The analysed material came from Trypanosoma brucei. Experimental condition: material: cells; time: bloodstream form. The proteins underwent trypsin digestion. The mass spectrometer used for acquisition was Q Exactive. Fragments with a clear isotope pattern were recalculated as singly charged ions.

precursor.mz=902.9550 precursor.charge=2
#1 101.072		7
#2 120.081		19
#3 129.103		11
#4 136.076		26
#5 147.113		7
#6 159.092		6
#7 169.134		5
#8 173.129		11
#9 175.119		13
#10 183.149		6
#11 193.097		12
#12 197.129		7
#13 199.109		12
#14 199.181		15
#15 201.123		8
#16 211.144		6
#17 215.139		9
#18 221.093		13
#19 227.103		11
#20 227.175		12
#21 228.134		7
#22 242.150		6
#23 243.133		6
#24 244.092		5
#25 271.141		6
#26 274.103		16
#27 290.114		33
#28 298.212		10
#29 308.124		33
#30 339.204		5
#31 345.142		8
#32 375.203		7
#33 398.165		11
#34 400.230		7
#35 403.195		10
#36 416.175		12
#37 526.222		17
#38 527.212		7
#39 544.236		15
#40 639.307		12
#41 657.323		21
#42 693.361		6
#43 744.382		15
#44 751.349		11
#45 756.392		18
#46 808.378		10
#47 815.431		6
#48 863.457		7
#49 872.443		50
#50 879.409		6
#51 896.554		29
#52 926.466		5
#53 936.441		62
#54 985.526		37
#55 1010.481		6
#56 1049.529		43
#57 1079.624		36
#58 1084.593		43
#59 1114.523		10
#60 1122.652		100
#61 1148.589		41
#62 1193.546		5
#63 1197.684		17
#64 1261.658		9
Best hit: TGDAAQIVIGAGINM[Oxidation]AMR (60%) / TGDAAQIVIGAGINMAM[Oxidation]R (40%)
Same sequence; the site is what is uncertain.
Fragment assignments, assuming the first: 175.119: y1, 751.349: y6, 808.378: y7, 879.409: y8, 936.441: y9, 1049.529: y10, 1148.589: y11, 1261.658: y12, 274.103: b3, 345.142: b4, 416.175: b5, 544.236: b6, 657.323: b7, 756.392: b8, 744.382: y7-CH4SO, 872.443: y9-CH4SO, 985.526: y10-CH4SO, 1084.593: y11-CH4SO, 398.165: b5-H2O, 526.222: b6-H2O, 527.212: b6-NH3, 639.307: b7-H2O, 242.150: internal-IGA, 244.092: internal-GDA, 271.141: internal-AAQ, 101.072: imm Q